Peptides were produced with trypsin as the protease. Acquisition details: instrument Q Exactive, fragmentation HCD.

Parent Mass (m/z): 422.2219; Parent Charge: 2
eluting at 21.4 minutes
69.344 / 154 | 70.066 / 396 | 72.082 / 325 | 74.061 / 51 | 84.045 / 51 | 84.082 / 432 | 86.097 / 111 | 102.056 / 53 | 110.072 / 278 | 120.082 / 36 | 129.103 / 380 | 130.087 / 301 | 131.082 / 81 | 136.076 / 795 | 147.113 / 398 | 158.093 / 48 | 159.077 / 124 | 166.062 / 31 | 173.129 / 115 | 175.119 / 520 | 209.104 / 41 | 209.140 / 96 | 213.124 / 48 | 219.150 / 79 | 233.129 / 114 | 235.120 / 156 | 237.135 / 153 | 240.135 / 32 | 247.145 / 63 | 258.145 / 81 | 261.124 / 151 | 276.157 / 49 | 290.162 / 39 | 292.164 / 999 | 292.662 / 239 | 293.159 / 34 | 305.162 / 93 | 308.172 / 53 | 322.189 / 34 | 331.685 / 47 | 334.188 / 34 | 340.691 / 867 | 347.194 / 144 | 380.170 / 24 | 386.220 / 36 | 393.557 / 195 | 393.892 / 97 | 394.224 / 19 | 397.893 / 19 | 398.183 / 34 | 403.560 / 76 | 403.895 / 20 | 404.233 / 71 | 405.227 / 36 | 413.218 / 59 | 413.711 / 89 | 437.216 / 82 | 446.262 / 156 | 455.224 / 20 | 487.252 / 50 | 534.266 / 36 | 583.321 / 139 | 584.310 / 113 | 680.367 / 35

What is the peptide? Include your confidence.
{"YPHVAEK": 0.99}

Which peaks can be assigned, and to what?
292.164	y5 2+
340.691	y6 2+
136.076	imm(Y)
84.082	imm(K-NH3)
147.113	y1
70.066	imm(P)
129.103	y1-H2O
72.082	imm(V)
130.087	y1-NH3
110.072	imm(H)
235.120	internal PH
446.262	y4
237.135	internal HV
261.124	b2
347.194	y3
583.321	y5
233.129	a2
209.140	internal HV-CO
413.711	precursor-NH3 2+
437.216	internal HVAE
258.145	y2-H2O
413.218	precursor-H2O 2+
102.056	imm(E)
308.172	internal HVA
84.045	imm(E-H2O)
276.157	y2
331.685	y6-H2O 2+
534.266	internal PHVAE
405.227	internal PHVA
398.183	b3
334.188	internal PHV
380.170	b3-H2O

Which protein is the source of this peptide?
Cytochrome P450 2B19 (Cyp2b19, O55071), residues 318 to 324; the same sequence is also encoded elsewhere (other genes: 3).